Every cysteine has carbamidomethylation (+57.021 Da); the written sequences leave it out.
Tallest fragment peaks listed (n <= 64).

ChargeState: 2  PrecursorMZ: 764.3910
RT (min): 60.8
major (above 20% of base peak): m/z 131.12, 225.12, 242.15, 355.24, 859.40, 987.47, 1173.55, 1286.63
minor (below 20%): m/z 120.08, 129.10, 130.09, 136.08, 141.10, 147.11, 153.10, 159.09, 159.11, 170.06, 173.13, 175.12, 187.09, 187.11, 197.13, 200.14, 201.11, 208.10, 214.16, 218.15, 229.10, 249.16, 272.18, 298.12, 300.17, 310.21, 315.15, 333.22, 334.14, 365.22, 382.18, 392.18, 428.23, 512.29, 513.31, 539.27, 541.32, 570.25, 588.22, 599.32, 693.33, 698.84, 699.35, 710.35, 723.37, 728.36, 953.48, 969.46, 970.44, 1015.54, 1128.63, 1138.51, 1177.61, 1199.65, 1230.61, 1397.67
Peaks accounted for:
147.11 y1
218.15 y2
365.22 y3
512.29 y4
599.32 y5
728.36 y6
859.40 y7
987.47 y8
1173.55 y9
1286.63 y10
242.15 b2
355.24 b3
541.32 b4
129.10 y1-H2O
130.09 y1-NH3
200.14 y2-H2O
710.35 y6-H2O
969.46 y8-H2O
970.44 y8-NH3
1397.67 y11-NH3
698.84 y11-H2O++
225.12 b2-NH3
214.16 a2
272.18 internal LW-CO
300.17 internal LW
315.15 internal WQ
382.18 internal SFF
428.23 internal QLW
120.08 Imm-F
159.09 Imm-W
699.35 y11-H2O++ iso1
Likeliest peptide: LQLWQMESFFAK (confident)
Mods: none | Calculated mass: 1526.7592 Da | Explained intensity: 77% | Bonds covered: 10 of 11 | Taxon: Homo sapiens | Order not fixed by the main ion series: L1-Q2

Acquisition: The material is from Homo sapiens. The spectra were recorded with HCD fragmentation.